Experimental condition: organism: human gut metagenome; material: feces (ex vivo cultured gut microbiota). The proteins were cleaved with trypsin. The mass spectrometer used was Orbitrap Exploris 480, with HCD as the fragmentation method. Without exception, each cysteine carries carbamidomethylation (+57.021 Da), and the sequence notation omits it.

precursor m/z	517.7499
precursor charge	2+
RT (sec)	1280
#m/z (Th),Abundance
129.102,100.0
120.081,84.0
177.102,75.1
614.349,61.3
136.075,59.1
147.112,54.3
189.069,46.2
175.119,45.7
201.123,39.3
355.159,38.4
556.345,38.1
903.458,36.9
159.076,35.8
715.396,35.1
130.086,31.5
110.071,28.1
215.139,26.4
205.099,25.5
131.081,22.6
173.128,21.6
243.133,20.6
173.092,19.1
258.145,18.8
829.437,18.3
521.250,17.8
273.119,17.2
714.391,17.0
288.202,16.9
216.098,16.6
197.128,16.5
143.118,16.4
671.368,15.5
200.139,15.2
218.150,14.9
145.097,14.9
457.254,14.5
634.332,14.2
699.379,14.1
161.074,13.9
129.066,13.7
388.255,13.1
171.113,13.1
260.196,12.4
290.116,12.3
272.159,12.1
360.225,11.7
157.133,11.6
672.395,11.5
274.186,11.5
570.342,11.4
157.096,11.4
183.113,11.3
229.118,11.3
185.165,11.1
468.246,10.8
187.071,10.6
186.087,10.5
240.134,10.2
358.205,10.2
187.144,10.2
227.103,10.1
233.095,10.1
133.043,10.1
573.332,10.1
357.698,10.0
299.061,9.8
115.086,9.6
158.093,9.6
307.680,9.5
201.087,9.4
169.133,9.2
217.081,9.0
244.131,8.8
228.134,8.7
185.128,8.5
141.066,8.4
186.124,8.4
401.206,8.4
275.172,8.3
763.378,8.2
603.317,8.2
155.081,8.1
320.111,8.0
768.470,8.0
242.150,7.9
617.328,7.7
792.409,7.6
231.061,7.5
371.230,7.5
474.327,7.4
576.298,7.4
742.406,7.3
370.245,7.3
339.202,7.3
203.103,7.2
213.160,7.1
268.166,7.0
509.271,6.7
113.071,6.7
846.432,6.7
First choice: MGMTPEQIK
Conf.: 0.90
Calculated monoisotopic mass: 1033.4936 Da | Share of listed intensity explained: 25% | Backbone bonds with an ion: 7 of 8 | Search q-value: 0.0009 | Observed mass: 1033.485 Da
Matched peaks: y1-H2O (129.102) | y1-NH3 (130.086) | y1 (147.112) | a2 (161.074) | b2 (189.069) | y2 (260.196) | y5^2 (307.680) | b3 (320.111) | y6^2 (358.205) | y3-H2O (370.245) | y3-NH3 (371.230) | y3 (388.255) | y5 (614.349) | y6 (715.396) | y7 (846.432) | y8 (903.458)